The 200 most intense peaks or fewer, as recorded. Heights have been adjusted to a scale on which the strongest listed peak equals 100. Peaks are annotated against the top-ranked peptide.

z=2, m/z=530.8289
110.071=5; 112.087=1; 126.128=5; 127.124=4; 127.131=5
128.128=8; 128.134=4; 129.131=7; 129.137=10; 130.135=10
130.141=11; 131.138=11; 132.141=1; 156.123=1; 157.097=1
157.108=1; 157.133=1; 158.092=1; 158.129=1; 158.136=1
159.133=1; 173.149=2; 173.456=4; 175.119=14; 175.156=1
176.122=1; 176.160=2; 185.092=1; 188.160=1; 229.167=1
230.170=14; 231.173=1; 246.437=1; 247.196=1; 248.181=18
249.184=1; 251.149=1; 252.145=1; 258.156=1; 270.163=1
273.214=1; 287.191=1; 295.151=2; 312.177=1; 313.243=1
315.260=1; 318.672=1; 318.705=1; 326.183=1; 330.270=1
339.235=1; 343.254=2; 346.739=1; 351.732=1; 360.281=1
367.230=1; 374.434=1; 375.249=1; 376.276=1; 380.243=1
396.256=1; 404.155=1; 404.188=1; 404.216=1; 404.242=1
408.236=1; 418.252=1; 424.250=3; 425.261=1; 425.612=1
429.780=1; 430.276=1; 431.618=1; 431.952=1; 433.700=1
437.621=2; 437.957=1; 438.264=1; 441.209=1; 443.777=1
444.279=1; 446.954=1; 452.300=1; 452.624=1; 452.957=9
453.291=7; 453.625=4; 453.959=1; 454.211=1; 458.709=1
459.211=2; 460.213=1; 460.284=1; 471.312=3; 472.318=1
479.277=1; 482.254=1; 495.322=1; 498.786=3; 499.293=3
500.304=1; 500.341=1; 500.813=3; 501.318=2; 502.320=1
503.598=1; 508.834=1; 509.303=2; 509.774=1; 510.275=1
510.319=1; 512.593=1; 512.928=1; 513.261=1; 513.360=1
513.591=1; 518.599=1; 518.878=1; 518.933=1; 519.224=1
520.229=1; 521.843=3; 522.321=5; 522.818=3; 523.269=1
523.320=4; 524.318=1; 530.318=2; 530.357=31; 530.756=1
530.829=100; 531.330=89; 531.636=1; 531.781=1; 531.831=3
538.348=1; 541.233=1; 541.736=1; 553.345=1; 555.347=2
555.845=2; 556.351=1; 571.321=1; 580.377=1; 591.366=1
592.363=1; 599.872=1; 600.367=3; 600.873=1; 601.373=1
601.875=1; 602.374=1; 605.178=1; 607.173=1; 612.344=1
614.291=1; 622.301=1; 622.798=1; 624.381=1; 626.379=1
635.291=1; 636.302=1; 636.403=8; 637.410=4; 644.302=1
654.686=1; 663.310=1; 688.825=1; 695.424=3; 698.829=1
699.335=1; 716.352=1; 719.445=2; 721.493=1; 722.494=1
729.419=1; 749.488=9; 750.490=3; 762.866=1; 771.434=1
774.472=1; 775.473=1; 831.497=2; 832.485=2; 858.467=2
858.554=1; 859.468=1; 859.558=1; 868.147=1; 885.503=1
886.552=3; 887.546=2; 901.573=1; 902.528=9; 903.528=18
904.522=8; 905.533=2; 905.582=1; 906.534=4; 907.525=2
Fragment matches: p++ (530.83), p++ M+1 (531.33), y1 (175.12), cleaved tag (230.17), reporter ion (130.14), reporter ion (131.14), reporter ion (129.14), reporter ion (130.14), b5 (749.49), reporter ion (128.13), b4 (636.40), reporter ion (129.13), p-NH3++ (522.32), reporter ion (127.13), reporter ion (126.13), Imm-H (110.07), reporter ion (127.12), reporter ion (128.13), b4 M+1 (637.41), b2 (424.25), b6 (886.55), b5 M+1 (750.49), p++ M+2 (531.83), y2-NH3 (295.15), a6 (858.55), b6++ (443.78), a5 (721.49), b1 (287.19), y3 (425.26), b6++ M+1 (444.28), y6 (774.47), cleaved tag M+1 (231.17), y1-NH3 (158.09), a6 M+1 (859.56), y2 (312.18), a3 (495.32), y4 (538.35), a2 (396.26), Imm-R-NH3 (112.09), y6 M+1 (775.47), a5 M+1 (722.49), y1-H2O (157.11), b4++ (318.71), b5++ (375.25), y3-NH3 (408.24), reporter ion M+1 (132.14), y1 M+1 (176.12)
Sequence: [TMT6plex]-GHVLLHR (confidence 0.90)
Mods: a TMT 6/10/11-plex tag on the N-terminus; Formula: C45[13C]4H82N15[15N]O10; Calculated monoisotopic mass: 1059.6504 Da; Mass error: -6.8 ppm; Explained intensity: 59%; Bonds covered: 6 of 6; Protein's organism: Homo sapiens; Stretches of unproven order: none

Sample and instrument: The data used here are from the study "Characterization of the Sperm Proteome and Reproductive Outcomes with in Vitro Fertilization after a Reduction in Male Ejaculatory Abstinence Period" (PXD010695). Sample source (organism): Homo sapiens. For digestion, trypsin was used. The fragmentation method was HCD, and the measurements were made on Orbitrap Fusion.